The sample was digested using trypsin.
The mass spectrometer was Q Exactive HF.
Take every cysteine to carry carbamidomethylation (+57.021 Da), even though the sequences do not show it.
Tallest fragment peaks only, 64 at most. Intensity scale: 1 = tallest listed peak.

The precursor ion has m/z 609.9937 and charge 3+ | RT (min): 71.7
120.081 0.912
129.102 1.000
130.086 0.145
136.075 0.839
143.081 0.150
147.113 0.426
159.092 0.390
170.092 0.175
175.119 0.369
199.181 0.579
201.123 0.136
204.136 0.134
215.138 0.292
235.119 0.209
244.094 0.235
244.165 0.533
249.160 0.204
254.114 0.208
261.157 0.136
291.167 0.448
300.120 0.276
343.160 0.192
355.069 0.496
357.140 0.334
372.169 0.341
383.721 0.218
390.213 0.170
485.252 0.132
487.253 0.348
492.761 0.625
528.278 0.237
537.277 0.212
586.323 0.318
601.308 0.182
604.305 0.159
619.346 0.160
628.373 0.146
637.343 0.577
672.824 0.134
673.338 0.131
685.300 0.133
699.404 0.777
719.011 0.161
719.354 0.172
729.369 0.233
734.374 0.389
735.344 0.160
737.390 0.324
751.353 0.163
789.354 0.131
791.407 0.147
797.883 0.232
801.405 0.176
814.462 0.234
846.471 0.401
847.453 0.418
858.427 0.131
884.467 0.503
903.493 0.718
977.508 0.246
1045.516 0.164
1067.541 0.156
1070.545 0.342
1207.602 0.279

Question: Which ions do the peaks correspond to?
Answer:
m/z 175.12: y1
m/z 390.21: y3
m/z 537.28: y4
m/z 737.39: y6
m/z 884.47: y7
m/z 1070.55: y8
m/z 1207.60: y9
m/z 604.31: y9 2+
m/z 672.82: y10 2+
m/z 801.41: y12 2+
m/z 637.34: b10-H2O 2+
m/z 199.18: a2
m/z 120.08: F immonium
m/z 159.09: W immonium

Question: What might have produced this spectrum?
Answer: LLEKHHWFSLFNTR
Posterior probability: 0.99

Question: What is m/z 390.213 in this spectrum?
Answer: m/z 390.213 corresponds to y3, i.e. the last 3 residues (NTR), charge 1+.

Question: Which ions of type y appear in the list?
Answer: y1, y3, y4, y6, y7, y8, y9, y10 and y12.